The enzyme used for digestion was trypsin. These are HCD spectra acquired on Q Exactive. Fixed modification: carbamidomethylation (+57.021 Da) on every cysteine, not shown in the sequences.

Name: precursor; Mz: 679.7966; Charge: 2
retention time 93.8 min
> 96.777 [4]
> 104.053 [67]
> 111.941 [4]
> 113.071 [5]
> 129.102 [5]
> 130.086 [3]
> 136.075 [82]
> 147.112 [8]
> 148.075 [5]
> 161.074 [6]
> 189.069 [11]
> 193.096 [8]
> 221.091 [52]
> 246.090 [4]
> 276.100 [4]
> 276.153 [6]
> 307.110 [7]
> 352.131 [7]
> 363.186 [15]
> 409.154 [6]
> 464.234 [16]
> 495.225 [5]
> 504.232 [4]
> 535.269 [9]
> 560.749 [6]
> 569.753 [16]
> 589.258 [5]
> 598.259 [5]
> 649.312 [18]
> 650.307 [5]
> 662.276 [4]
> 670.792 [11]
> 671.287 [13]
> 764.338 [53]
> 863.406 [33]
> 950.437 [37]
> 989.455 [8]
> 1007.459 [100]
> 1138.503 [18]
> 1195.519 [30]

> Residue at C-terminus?
Lysine (K)

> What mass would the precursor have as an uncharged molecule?
1357.579 Da, the result of (m/z minus 1.00728) times 2.

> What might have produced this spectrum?
YGMGSVDNATSEK - 99%

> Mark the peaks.
104.053 = M immonium, 129.102 = y1-H2O, 130.086 = y1-NH3, 136.075 = Y immonium, 147.112 = y1, 161.074 = internal GM-CO, 189.069 = internal GM, 193.096 = a2, 221.091 = b2, 246.090 = internal GMG, 276.100 = internal MGS, 276.153 = y2, 352.131 = b3, 363.186 = y3, 409.154 = b4, 464.234 = y4, 495.225 = y10-H2O^2+, 504.232 = y10^2+, 535.269 = y5, 560.749 = y11-H2O^2+, 569.753 = y11^2+, 589.258 = y12-H2O^2+, 598.259 = y12^2+, 649.312 = y6, 670.792 = prec-H2O^2+, 671.287 = prec-NH3^2+, 764.338 = y7, 863.406 = y8, 950.437 = y9, 989.455 = y10-H2O, 1007.459 = y10, 1138.503 = y11, 1195.519 = y12

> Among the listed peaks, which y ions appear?
y1, y2, y3, y4, y5, y6, y7, y8, y9, y10, y11 and y12.